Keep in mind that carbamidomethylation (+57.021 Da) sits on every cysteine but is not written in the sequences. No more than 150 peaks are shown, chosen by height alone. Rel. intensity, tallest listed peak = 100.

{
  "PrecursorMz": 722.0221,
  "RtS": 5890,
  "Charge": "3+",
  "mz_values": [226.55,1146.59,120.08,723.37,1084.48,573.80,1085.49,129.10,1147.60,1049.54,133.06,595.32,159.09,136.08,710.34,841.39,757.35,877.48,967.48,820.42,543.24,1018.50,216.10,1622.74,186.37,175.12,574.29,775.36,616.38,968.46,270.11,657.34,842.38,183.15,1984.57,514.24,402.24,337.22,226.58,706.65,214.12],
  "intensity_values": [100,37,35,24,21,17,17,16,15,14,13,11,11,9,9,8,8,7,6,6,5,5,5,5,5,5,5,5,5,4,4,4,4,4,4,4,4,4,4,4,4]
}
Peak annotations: 120.08: imm(F); 136.08: imm(Y); 159.09: imm(W); 175.12: y1; 514.24: y7 2+; 595.32: y4; 710.34: y5; 820.42: b7; 841.39: y6; 967.48: b8; 1018.50: y16 2+; 1084.48: y8; 1622.74: y12
Candidate: KTNVVDYFLGWMDKYER
Assignment confidence: 99%
Elemental formula: C100H146N24O28S
Monoisotopic mass: 2163.0459 Da
Mass error: -0.7 ppm
Intensity explained: 28%
Protein match: Glycerol-3-phosphate acyltransferase (plsY, A0AAE6CDK0)
Location: 186-202
Taxon: Fervidobacterium changbaicum
Order taken from the database: T2-V5, D6-Y7, K14-E16

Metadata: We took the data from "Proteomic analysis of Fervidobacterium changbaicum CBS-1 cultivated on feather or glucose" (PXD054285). The sample was prepared from Fervidobacterium changbaicum. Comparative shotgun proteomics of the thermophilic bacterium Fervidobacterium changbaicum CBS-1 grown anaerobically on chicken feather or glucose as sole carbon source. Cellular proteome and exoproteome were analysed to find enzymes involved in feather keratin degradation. Conditions of this sample: strain: CBS-1; genome: CP026721. The proteins were cleaved with trypsin. Measured on Orbitrap Exploris 480.